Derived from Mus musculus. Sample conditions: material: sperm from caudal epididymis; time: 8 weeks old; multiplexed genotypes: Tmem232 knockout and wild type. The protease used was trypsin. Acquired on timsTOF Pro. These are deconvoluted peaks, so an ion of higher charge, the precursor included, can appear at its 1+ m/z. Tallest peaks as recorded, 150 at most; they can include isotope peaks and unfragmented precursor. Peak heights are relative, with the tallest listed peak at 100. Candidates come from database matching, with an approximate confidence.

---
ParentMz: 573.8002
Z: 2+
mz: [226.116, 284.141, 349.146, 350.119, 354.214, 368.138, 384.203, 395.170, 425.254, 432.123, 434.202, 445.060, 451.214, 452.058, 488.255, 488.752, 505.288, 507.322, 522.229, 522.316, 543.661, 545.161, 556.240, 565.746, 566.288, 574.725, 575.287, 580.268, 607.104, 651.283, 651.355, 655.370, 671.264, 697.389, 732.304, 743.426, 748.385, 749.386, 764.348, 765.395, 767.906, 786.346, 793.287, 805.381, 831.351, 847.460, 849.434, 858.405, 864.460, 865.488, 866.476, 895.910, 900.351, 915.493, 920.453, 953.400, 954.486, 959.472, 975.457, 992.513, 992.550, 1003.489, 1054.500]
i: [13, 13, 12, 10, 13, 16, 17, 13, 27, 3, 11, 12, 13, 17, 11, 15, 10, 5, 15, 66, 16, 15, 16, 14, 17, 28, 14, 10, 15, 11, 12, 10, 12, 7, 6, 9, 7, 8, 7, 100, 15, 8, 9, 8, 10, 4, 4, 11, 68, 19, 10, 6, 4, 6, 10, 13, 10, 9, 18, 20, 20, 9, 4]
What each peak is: 425.254 = y3+, 488.255 = y8-NH3++, 505.288 = y4-NH3+, 522.316 = y4+, 651.355 = y5+, 748.385 = y6-NH3+, 765.395 = y6+, 864.460 = y7+, 954.486 = b9-H2O+, 992.513 = y8+
Possible identities: {"GPQVNEPHIR": "99%"}
Mods: none | Formula: C49H79N17O15 | Calculated monoisotopic mass: 1145.5942 Da | Precursor error: -7.2 ppm | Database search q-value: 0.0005 | From protein: Collagen alpha-1(VI) chain (Col6a1, Q04857) | Position in protein: 972-981 | Organism: Mus musculus | Termini: one end was not made by the enzyme | Order taken from the database: G1-P2, H8-R10